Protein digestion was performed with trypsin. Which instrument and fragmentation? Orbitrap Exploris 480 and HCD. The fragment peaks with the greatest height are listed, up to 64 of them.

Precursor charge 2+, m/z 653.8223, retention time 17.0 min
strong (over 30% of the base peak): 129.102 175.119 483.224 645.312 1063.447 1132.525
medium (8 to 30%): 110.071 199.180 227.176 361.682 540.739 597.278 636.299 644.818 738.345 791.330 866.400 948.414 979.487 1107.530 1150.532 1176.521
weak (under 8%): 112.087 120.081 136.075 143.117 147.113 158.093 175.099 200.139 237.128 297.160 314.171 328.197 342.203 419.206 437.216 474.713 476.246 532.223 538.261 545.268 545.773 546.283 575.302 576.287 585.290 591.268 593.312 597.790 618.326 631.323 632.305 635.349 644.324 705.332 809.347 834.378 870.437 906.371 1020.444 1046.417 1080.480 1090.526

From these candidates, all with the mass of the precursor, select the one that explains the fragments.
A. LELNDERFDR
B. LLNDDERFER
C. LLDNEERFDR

Candidate C, LLDNEERFDR. Matches (b and y ions) = 8 for A, 6 for B and 13 for C.

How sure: high
What each peak is:
ion	m/z
y7^2	483.224
y1	175.119
b9	1132.525
y8-NH3	1063.447
parent-NH3^2	645.312
a2	199.180
parent-H2O^2	644.818
y8^2	540.739
y5^2	361.682
y9^2	597.278
y7-NH3	948.414
b2	227.176
y9-NH3	1176.521
imm R-NH3	112.087
y3	437.216
y6-NH3	834.378
y5-NH3	705.332
y7-NH3^2	474.713
imm F	120.081
y4-NH3	576.287
b7	870.437
y8-NH3^2	532.223
y4	593.312
y8	1080.480
y4-H2O	575.302
b5	585.290
y1-NH3	158.093
b3	342.203
y3-H2O	419.206